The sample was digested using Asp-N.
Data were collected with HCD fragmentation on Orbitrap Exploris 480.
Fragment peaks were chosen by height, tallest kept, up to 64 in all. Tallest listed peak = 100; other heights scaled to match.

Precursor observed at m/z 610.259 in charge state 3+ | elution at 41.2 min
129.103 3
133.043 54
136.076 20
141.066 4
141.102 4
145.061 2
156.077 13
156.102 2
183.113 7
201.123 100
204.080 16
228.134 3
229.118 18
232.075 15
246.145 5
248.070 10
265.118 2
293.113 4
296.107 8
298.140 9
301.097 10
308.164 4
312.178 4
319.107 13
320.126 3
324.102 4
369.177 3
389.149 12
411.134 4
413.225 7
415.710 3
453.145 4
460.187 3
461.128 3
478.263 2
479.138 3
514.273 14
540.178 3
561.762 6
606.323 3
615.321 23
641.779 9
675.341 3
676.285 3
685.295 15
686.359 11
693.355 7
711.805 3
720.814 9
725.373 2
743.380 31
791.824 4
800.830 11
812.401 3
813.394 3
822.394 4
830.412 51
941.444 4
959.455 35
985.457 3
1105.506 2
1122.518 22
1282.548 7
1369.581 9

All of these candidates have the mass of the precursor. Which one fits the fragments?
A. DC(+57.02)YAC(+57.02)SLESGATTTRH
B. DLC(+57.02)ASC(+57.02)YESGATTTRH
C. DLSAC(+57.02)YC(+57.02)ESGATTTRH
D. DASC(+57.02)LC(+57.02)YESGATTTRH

(B)
Count the b and y ions that match: 11 for A, 22 for B, 15 for C and 15 for D.

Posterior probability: 99%
Ions assigned:
133.043,imm. C(cam)
136.076,imm. Y
145.061,SG internal
156.077,y1
201.123,a2
204.080,C(+57.02)A-CO internal
229.118,b2
232.075,C(+57.02)A internal
248.070,SC(+57.02) internal
265.118,YE-CO internal
293.113,YE internal
296.107,C(+57.02)Y-CO internal
301.097,C(+57.02)AS-H2O internal
308.164,y5++
312.178,y2
319.107,C(+57.02)AS internal
324.102,C(+57.02)Y internal
389.149,b3
411.134,SC(+57.02)Y internal
413.225,y3
415.710,y8++
453.145,C(+57.02)YE internal
460.187,b4
479.138,C(+57.02)ASC(+57.02) internal
514.273,y4
540.178,SC(+57.02)YE internal
561.762,y10++
615.321,y5
641.779,y11++
676.285,y12-H2O++
685.295,y12++
686.359,y6
711.805,y13-H2O++
720.814,y13++
725.373,y7-H2O
743.380,y7
791.824,y14-H2O++
800.830,y14++
812.401,y8-H2O
830.412,y8
941.444,y9-H2O
959.455,y9
1122.518,y10
1282.548,y11
1369.581,y12